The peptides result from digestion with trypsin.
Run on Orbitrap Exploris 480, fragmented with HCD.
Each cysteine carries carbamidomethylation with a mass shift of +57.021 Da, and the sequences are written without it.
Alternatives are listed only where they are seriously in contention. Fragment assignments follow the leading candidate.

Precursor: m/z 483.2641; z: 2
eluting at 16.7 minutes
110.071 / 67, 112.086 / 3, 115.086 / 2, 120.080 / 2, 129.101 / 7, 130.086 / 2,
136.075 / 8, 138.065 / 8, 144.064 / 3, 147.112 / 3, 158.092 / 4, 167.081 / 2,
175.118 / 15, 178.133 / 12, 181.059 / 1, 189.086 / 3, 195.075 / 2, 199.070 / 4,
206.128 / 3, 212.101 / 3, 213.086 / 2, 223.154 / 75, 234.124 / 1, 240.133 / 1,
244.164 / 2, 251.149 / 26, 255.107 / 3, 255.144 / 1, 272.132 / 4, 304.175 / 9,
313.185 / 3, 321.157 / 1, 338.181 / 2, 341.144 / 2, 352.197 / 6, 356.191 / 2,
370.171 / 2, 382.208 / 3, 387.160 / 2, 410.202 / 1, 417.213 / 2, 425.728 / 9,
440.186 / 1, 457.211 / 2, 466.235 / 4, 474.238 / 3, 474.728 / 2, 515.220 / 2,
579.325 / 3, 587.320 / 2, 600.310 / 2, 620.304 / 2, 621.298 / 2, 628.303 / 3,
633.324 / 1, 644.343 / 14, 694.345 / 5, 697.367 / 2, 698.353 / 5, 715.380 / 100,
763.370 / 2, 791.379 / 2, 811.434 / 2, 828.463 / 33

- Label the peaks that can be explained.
  y1 +R at 175.118; y4 +NAN at 474.238; y5 +L at 587.320; y6 +G at 644.343; y7 +A at 715.380; y8 +I at 828.463; b2 +HI at 251.149; y1-NH3 at 158.092; y2-NH3 at 272.132; y4-NH3 at 457.211; y7-NH3 at 698.353; y8-NH3 at 811.434; b3-H2O at 304.175; a2 at 223.154; internal-AGLN at 356.191; imm. H at 110.071; imm. R-NH3 at 112.086

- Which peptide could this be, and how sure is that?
  HIAGLNANR
Chance of being right: 0.99

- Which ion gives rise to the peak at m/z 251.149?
  m/z 251.149 = b2; the first 2 residues (HI), charge 1+.